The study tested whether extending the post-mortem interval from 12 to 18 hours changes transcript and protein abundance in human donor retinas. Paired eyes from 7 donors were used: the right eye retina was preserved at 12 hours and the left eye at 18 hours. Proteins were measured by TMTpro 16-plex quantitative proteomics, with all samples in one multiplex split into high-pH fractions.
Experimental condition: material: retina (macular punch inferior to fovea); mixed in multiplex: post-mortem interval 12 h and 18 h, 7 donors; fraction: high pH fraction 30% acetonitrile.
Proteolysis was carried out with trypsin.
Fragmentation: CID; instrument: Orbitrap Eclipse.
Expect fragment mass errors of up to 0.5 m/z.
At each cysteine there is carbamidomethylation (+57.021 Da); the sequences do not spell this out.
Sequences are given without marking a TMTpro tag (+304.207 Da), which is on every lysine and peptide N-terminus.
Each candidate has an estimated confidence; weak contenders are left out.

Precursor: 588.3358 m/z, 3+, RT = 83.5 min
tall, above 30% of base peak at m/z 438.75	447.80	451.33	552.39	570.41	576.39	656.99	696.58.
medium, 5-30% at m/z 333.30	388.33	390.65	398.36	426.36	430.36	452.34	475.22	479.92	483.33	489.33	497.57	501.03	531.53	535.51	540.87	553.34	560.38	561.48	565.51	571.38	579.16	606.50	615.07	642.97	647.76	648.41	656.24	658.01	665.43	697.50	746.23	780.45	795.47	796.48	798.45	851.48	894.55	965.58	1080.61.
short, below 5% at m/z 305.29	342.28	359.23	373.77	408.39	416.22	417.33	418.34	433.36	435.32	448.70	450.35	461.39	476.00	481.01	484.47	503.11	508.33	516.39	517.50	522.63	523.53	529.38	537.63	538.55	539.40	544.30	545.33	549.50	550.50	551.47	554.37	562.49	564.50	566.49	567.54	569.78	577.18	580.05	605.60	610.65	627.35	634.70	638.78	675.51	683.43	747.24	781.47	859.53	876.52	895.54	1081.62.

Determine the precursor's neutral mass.
Neutral mass = 3 × (m/z − 1.00728) = 1761.986 Da.

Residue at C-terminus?
K, lysine.

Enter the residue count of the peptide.
10 residues long.

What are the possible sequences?
LTEFVADMTK (prob. 0.99)

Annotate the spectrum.
y1 at 451.33, y2 at 552.39, y3 at 683.43, y4 at 798.45, b1 at 418.34, b3 at 648.41, b4 at 795.47, b5 at 894.55, b5(2+) at 447.80, b6 at 965.58, b6(2+) at 483.33, b7 at 1080.61, b7(2+) at 540.87, b8(2+) at 606.50, b9(2+) at 656.99, y1-H2O at 433.36, y3-H2O at 665.43, y4-H2O at 780.45, y5-H2O(2+) at 426.36, b5-H2O(2+) at 438.75, y1 iso1 at 452.34, y2 iso1 at 553.34, b4 iso1 at 796.48, b5 iso1 at 895.54, b7 iso1 at 1081.62

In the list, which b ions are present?
b1, b3, b4, b5, b6, b7, b8 and b9.